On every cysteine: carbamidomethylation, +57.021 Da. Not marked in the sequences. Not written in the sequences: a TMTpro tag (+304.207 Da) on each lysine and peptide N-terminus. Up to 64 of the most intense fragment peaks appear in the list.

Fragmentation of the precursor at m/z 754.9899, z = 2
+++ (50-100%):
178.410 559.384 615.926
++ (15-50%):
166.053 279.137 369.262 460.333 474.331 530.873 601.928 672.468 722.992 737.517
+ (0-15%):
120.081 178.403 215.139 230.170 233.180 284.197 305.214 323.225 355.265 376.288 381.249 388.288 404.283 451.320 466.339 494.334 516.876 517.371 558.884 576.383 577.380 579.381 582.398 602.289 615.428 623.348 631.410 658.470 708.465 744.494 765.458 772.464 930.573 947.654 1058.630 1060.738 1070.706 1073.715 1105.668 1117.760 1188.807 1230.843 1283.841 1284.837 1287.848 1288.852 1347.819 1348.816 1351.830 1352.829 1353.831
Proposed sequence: KPIIGILM(ox) (99%)
Mods: oxidation on M8
Formula: C58[13C]14H127N11[15N]4O16S
Monoisotopic mass: 1507.9657 Da
Intensity explained: 50%
Bonds covered: 6 of 7
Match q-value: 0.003
Source protein: Gamma-glutamyl hydrolase (GGH, Q92820)
Cleavage: one end was not made by the enzyme
Fragment annotation: 166.053 = y1; 279.137 = y2; 772.464 = y7; 737.517 = b1; 947.654 = b3; 1060.738 = b4; 530.873 = b4++; 1117.760 = b5; 559.384 = b5++; 1230.843 = b6; 615.926 = b6++; 672.468 = b7++; 215.139 = y2-CH4SO; 708.465 = y7-CH4SO; 722.992 = prec-CH4SO++; 284.197 = int(IIG); 381.249 = int(PIIG); 494.334 = int(PIIGI); 305.214 = intact tag

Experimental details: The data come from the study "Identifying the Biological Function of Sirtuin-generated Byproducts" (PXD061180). The origin of the sample is Homo sapiens. Conditions of this sample: strain: HCT116; material: cell lysate; extract: soluble fraction after 48-58 °C heat gradient; multiplexed treatments: water control, O-acetyl-ADP-ribose, ADP-ribose, nicotinamide, NAD, AMP (1 mM each). Peptides were generated by digestion with trypsin. The measurements used Orbitrap Fusion Lumos as the mass spectrometer and HCD for fragmentation.